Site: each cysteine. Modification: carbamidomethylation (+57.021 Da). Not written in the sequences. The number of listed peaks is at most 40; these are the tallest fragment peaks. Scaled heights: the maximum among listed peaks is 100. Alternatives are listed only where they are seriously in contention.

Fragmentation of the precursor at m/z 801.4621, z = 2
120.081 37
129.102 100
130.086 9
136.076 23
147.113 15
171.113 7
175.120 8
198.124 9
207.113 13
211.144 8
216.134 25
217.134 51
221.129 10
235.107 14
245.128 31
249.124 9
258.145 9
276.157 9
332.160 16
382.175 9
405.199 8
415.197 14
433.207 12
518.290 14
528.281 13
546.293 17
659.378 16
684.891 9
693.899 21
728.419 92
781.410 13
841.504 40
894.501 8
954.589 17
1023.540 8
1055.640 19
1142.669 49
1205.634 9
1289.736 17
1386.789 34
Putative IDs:
1. SKPFSTIIPLLEEK	99%
PTMs: none
Calculated monoisotopic mass: 1600.9076 Da
Matched intensity: 83%
Bonds covered: 10 of 13
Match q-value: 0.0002
Protein: VWFA domain-containing protein (pdam_00007340, A0A3M6V1K1)
Precursor neutral mass: 1600.910 Da
Order not shown by the fragments: S1-K2, P9-L11
Matched peaks: 120.081 Imm-F, 129.102 y1-H2O+, 130.086 y1-NH3+, 147.113 y1+, 198.124 b2-H2O+, 207.113 FS-CO internal, 211.144 IP internal, 216.134 b2+, 217.134 PF-CO internal, 235.107 FS internal, 245.128 PF internal, 258.145 y2-H2O+, 276.157 y2+, 332.160 PFS internal, 405.199 y3+, 433.207 PFST internal, 546.293 PFSTI internal, 659.378 PFSTII internal, 684.891 y12-H2O++, 693.899 y12++, 728.419 y6+, 841.504 y7+, 954.589 y8+, 1055.640 y9+, 1142.669 y10+, 1289.736 y11+, 1386.789 y12+

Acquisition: Species of origin: Pocillopora acuta. Pools of 10 larvae extracted with TFA and neutralised with Tris, reduced (TCEP), alkylated (chloroacetamide), trypsin-digested and C18-desalted. NanoLC on CSH C18 with a 45 min gradient, Q Exactive HF, positive ESI, Top20 DDA. Experimental condition: material: whole larvae (pool of 10); time: stage 4 settler. Proteins were subjected to digestion with trypsin. Instrument = Q Exactive HF; fragmentation = HCD.